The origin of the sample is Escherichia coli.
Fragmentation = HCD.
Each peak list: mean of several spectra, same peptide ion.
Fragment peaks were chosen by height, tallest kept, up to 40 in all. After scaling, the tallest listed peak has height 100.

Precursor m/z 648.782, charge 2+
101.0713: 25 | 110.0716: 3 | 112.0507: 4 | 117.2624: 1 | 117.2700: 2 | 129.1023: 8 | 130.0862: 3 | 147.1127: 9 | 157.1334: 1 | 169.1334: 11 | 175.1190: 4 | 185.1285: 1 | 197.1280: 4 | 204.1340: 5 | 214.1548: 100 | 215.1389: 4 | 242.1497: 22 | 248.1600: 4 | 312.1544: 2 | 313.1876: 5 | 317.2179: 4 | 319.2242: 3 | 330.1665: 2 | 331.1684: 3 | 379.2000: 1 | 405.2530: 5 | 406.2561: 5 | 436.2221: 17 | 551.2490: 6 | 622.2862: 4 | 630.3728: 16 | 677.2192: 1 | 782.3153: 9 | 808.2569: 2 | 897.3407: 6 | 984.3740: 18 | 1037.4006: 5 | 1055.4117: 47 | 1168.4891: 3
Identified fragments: a1 = 101.0713; y1-H2O = 129.1023; y1-NH3 = 130.0862; y1 = 147.1127; int IA-CO = 157.1334; int IA = 185.1285; a2 = 214.1548; b2 = 242.1497; y2 = 248.1600; b3 = 313.1876; y3 = 379.2000; y4 = 436.2221; y5 = 551.2490; y6 = 622.2862; y7 = 782.3153; y8 = 897.3407; y9 = 984.3740; y10-H2O = 1037.4006; y10 = 1055.4117; y11 = 1168.4891
Sequence: [Carbamidomethyl]-AIASDC[Carbamidomethyl]ADGMTK, very high
Modified residues: carbamidomethylation on the N-terminus and carbamidomethylation on C6
Calculated monoisotopic mass: 1295.5486 Da
Matched intensity: 78%